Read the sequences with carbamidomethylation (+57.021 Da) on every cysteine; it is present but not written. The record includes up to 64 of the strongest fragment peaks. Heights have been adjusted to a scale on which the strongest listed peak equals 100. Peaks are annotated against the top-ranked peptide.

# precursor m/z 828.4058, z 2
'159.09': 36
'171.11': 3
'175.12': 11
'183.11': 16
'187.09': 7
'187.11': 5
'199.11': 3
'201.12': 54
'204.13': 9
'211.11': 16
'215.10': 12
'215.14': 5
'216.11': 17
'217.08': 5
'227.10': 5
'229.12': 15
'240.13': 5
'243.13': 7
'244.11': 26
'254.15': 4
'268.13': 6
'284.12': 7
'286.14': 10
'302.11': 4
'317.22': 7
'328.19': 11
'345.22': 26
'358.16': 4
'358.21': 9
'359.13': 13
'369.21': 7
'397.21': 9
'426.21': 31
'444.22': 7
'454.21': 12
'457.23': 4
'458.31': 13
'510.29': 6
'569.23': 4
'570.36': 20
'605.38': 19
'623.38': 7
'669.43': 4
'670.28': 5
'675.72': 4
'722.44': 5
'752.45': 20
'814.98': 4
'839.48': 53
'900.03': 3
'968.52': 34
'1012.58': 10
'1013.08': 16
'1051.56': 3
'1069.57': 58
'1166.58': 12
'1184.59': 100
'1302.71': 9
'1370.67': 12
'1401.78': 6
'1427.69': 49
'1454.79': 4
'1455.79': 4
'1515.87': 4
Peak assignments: 175.12 y1 +R; 345.22 y3 +GL; 458.31 y4 +L; 605.38 y5 +F; 752.45 y6 +F; 839.48 y7 +S; 968.52 y8 +E; 1069.57 y9 +T; 1184.59 y10 +D; 1370.67 y11 +W; 1427.69 y12 +G; 229.12 b2 +EV; 286.14 b3 +G; 1051.56 y9-H2O; 1166.58 y10-H2O; 211.11 b2-H2O; 268.13 b3-H2O; 454.21 b4-H2O; 569.23 b5-H2O; 670.28 b6-H2O; 201.12 a2; 171.11 int. LG; 216.11 int. GW-CO; 217.08 int. DT; 244.11 int. GW; 302.11 int. WD; 359.13 int. GWD; 159.09 W immonium
Possible sequences:
* EVGWDTESFFLGLR | 0.99
Modifications: none
Chemical formula: C77H110N18O23
Calculated monoisotopic mass: 1654.7991 Da
Mass error: -1.3 ppm
Protein match: Twitching mobility protein (pilU, O67906)
Protein positions: 180-193
Protein's organism: Aquifex aeolicus
Order taken from the database: E1-V2, G12-L13
Likely interfering peptide: VDIEPEGILLVFENKDVPGVIGK (3+, m/z 827.46): 204.13 y2; 215.10 b2; 317.22 y3; 328.19 b3; 457.23 b4; 570.36 y6; 669.43 y7; 1302.71 y12; 1401.78 y13

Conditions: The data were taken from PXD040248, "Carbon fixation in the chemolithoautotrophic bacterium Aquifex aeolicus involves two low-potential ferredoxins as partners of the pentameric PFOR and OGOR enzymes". The sample is from Aquifex aeolicus. Experimental condition: strain: VF5; material: cells; medium: SME mineral medium with H2/CO2 and thiosulfate; time: late exponential phase; extract: soluble fraction. The digest was prepared with trypsin. Instrument used: Q Exactive. Fragmentation used: HCD.